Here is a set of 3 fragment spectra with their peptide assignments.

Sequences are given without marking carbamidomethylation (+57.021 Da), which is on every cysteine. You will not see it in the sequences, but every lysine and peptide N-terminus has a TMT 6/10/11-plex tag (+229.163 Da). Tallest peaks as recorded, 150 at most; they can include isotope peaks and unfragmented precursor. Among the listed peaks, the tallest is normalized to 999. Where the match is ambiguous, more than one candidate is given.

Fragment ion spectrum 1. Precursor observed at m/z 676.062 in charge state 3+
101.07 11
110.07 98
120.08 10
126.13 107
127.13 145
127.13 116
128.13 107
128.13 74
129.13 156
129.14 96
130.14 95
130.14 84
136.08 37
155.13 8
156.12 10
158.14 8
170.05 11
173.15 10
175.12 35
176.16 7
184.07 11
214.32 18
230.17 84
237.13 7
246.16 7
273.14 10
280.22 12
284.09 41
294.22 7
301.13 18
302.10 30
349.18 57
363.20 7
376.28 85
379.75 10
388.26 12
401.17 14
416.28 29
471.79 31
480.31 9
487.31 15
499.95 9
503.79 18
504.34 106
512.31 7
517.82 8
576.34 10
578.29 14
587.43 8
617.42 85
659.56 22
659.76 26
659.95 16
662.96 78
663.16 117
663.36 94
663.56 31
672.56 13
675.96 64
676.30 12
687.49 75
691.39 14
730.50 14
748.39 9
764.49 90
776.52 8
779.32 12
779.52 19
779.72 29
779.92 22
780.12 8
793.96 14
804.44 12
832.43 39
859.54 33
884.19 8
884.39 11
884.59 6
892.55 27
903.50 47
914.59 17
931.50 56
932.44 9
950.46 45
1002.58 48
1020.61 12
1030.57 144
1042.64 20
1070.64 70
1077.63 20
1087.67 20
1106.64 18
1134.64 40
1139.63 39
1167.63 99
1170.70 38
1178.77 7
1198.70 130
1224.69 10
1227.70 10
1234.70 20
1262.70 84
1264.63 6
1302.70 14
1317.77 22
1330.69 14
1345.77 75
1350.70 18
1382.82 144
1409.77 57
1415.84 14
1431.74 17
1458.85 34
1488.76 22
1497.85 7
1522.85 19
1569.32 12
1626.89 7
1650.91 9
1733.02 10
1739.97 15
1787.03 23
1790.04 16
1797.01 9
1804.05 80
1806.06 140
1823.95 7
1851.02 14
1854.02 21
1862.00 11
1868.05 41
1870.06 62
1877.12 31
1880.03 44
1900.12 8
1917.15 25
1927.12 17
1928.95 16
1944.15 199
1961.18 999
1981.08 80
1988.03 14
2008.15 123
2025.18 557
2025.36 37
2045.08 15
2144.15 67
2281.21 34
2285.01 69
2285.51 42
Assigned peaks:
376.28  y1 +K
504.34  y2 +Q
617.42  y3 +L
764.49  y4 +F
892.55  y5 +Q
1020.61  y6 +Q
587.43  b1 +K
294.22  b1++
379.75  b3++ +GN
859.54  b4 +T
503.79  b5++ +M(+15.99)
1134.64  b6 +Q
1262.70  b7 +Q
1409.77  b8 +F
1522.85  b9 +L
1650.91  b10 +Q
487.31  y2-NH3
1070.64  b6-CH4SO
1198.70  b7-CH4SO
1345.77  b8-CH4SO
1458.85  b9-CH4SO
730.50  a3
1106.64  a6
1234.70  a7
101.07  imm. Q
120.08  imm. F
230.17  tag ion
126.13  reporter ion
127.13  reporter ion
127.13  reporter ion
128.13  reporter ion
128.13  reporter ion
129.13  reporter ion
129.14  reporter ion
130.14  reporter ion
130.14  reporter ion
Proposed peptide: KGNTM(+15.99)QQFLQK
Probability correct: 90%
Chemical formula: C81[13C]12H155N20[15N]3O24S
Theoretical neutral mass: 2025.1650 Da
Matched intensity: 30%
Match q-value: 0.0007
Neutral mass: 2025.164 Da

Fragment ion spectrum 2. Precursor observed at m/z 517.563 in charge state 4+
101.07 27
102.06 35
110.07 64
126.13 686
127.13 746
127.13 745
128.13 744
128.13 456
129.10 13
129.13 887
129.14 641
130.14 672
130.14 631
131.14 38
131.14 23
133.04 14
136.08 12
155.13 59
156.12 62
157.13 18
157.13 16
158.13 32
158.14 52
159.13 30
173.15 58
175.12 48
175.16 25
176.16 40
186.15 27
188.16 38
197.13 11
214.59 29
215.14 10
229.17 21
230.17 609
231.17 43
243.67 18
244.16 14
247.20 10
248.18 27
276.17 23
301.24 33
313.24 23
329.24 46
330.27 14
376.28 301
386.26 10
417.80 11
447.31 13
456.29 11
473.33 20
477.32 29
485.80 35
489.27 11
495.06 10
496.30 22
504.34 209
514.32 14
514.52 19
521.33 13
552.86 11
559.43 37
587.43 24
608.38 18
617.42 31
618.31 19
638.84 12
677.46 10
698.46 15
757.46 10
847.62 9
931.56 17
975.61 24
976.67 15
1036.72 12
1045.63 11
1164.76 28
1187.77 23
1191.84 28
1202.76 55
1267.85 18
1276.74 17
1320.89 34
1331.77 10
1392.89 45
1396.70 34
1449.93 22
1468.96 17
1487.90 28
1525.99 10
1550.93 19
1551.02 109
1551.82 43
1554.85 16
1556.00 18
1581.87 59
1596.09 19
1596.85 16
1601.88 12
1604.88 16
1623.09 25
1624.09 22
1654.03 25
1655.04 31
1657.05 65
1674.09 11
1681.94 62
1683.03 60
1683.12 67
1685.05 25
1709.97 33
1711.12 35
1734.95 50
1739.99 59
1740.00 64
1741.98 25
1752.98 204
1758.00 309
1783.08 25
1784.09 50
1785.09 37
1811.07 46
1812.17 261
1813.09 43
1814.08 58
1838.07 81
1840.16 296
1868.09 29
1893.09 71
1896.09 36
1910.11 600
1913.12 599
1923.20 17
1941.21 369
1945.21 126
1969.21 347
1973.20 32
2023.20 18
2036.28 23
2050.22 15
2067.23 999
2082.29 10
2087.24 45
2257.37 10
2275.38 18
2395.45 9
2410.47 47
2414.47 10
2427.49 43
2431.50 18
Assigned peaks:
376.28  y1 +K
477.32  y2 +T
417.80  y3++ +K
1191.84  y4 +K
1320.89  y5 +E
1449.93  y6 +E
329.24  b1 +V
489.27  b2 +C
618.31  b3 +E
301.24  a1
2067.23  parent
102.06  imm. E
133.04  imm. C(cam)
230.17  tag ion
126.13  reporter ion
127.13  reporter ion
127.13  reporter ion
128.13  reporter ion
128.13  reporter ion
129.13  reporter ion
129.14  reporter ion
130.14  reporter ion
130.14  reporter ion
131.14  reporter ion
131.14  reporter ion
231.17  tag ion 13C
Proposed peptide: VCEEEKKTK
Probability correct: 90%
Chemical formula: C79[13C]16H163N17[15N]4O26S
Theoretical neutral mass: 2066.2217 Da
Matched intensity: 56%
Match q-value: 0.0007
Neutral mass: 2066.223 Da

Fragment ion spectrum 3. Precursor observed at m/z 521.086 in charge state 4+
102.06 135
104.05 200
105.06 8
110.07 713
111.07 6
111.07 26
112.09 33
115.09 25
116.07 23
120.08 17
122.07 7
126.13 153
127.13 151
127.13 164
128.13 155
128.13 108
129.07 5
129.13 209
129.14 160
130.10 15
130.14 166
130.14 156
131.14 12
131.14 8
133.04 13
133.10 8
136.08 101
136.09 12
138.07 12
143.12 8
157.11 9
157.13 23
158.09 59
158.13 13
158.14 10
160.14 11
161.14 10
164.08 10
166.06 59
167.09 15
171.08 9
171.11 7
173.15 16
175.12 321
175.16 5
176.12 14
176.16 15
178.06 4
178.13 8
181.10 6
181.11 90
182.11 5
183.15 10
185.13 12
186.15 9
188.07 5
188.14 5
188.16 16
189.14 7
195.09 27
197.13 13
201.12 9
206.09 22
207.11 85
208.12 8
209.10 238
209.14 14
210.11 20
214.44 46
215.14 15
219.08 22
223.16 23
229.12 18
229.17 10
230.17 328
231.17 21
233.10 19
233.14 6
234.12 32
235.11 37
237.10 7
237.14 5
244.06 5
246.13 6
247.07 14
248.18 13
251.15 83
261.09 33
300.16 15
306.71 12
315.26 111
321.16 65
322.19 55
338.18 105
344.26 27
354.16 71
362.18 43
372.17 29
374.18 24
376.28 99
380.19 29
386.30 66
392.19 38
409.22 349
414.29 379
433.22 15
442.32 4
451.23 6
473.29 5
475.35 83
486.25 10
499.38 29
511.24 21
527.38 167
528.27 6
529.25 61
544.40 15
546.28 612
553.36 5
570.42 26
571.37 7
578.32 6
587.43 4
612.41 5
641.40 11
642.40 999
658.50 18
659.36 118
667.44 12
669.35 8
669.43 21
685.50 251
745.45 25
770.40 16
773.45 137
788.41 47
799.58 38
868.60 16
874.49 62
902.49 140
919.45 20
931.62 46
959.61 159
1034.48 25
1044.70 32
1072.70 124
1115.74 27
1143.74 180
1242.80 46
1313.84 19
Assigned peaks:
376.28  y1 +K
475.35  y2 +V
612.41  y3 +H
306.71  y3++
669.43  y4 +G
587.43  b1 +K
799.58  b3 +VL
959.61  b4 +C
1072.70  b5 +L
1143.74  b6 +A
1242.80  b7 +V
1313.84  b8 +A
553.36  y9-NH3++
658.50  a2
931.62  a4
1044.70  a5
1115.74  a6
110.07  imm. H
133.04  imm. C(cam)
230.17  tag ion
126.13  reporter ion
127.13  reporter ion
127.13  reporter ion
128.13  reporter ion
128.13  reporter ion
129.13  reporter ion
129.14  reporter ion
130.14  reporter ion
130.14  reporter ion
131.14  reporter ion
131.14  reporter ion
111.07  imm. H 13C
231.17  tag ion 13C
Proposed peptide: KVLCLAVAVGHVK
Probability correct: 99%
Chemical formula: C87[13C]12H172N21[15N]3O21S
Theoretical neutral mass: 2080.3163 Da
Matched intensity: 35%
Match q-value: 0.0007
Neutral mass: 2080.315 Da

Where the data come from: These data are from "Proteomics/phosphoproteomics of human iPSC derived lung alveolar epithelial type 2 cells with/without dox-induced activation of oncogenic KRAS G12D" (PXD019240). Derived from Homo sapiens. The peptides come from proteins digested with trypsin. Source instrument: Q Exactive HF-X. Peaks come from MaxQuant's processed lists, in which most multiply charged fragments are given as 1+.